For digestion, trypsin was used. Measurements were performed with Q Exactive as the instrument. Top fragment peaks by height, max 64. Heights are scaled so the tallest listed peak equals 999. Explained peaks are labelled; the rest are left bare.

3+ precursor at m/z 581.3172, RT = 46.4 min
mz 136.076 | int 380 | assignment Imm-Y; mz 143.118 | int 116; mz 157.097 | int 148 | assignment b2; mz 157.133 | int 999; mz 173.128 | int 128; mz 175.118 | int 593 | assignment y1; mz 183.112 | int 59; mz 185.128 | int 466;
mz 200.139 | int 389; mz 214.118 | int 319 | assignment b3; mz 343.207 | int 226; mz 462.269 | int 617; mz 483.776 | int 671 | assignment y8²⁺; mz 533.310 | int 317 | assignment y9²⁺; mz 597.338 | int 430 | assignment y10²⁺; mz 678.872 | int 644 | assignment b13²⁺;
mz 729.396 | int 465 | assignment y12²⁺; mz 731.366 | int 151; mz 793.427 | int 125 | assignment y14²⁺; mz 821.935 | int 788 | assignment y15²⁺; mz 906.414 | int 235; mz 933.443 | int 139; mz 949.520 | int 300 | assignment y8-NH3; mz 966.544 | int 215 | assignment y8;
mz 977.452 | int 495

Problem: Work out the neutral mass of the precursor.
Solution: 1740.930 Da, from (m/z − 1.00728) × 3.

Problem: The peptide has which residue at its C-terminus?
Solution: The residue is arginine (R).

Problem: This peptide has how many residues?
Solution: Number of residues: 16.

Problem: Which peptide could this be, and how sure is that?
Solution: VGGATYQVPVEVRPNR, 0.99

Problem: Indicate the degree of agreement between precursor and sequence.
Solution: Theoretical m/z = 581.3163, thus error = +1.5 ppm.

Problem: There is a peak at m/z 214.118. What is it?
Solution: The signal at m/z 214.118 corresponds to b3, namely the first 3 residues (VGG), charge 1+.

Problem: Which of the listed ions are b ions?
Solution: b2, b3 and b13.